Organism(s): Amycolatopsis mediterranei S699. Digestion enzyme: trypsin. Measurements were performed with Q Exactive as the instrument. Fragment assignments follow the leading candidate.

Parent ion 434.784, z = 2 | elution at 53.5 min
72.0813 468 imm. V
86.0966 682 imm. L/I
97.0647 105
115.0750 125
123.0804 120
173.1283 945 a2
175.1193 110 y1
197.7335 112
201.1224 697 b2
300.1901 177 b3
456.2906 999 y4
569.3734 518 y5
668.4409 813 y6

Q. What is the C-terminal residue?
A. That is arginine (R).

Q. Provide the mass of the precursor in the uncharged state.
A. A neutral mass of 867.553 Da follows from (m/z − 1.00728) × 2.

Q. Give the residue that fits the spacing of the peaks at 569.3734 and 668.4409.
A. Measured gap 99.0675 versus residue mass 99.0684: a match to valine (V).

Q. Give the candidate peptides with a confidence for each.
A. SLVLPALR
Estimated confidence: very strong

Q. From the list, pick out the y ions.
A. y1, y4, y5 and y6.